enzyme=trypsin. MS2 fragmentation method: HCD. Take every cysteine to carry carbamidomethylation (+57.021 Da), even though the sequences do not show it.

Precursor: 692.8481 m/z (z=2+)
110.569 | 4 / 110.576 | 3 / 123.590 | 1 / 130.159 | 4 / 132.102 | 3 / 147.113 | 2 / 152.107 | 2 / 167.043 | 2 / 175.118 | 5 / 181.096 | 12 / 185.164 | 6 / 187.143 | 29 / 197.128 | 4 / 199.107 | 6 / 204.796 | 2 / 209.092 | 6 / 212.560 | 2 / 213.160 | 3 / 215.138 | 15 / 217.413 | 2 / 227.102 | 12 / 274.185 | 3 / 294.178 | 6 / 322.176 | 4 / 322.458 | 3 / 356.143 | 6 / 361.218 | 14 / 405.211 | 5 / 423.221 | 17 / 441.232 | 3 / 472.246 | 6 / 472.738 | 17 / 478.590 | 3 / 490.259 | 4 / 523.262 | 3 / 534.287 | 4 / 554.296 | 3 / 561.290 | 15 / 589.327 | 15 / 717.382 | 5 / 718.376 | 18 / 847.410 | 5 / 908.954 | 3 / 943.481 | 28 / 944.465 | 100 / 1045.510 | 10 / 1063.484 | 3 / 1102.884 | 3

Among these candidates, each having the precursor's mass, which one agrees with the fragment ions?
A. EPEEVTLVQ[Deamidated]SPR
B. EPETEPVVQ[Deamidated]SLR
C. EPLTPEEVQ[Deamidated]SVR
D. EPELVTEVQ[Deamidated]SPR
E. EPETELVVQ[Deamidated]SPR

Final answer: C, EPLTPEEVQ[Deamidated]SVR. Matched b and y ions stand at 3 for A, 3 for B, 13 for C, 3 for D and 3 for E.

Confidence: 99%
Annotated peaks:
ion	m/z
y1+	175.12
int. LT-CO	187.14
int. LT-H2O	197.13
a2+	199.11
b2-H2O+	209.09
int. LT	215.14
b2+	227.10
y2+	274.19
b3-H2O+	322.18
int. PEE	356.14
y3+	361.22
b4-H2O+	423.22
b4+	441.23
y4-H2O+	472.25
y8++	472.74
y4+	490.26
y9++	523.26
y5+	589.33
y6+	718.38
y7+	847.41
y8+	944.47
y9+	1045.51